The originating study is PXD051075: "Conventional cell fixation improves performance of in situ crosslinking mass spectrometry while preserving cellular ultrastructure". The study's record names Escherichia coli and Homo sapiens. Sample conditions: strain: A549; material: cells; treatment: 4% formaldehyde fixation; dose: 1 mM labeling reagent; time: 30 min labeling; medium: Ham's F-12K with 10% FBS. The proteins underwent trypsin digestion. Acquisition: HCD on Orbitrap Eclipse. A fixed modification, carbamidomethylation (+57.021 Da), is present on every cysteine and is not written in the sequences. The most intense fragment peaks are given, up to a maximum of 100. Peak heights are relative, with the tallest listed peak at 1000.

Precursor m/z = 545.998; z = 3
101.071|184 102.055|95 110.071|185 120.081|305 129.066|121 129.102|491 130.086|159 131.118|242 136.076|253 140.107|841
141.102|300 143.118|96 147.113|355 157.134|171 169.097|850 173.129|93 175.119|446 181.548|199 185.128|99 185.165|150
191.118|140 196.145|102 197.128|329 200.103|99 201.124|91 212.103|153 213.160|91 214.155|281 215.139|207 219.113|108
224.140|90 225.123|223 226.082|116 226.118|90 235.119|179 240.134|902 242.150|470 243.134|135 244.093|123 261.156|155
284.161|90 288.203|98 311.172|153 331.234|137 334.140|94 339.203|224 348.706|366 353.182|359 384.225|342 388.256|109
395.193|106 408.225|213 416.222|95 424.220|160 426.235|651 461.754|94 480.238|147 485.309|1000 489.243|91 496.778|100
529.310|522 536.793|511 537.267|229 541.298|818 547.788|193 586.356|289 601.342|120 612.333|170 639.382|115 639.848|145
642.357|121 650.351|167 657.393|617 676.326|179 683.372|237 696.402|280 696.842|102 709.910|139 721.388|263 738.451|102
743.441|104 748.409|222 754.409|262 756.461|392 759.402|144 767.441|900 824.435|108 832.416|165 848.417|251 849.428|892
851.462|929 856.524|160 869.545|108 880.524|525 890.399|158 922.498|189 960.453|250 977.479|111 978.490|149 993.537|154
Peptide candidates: none found
Measured neutral mass: 1634.972 Da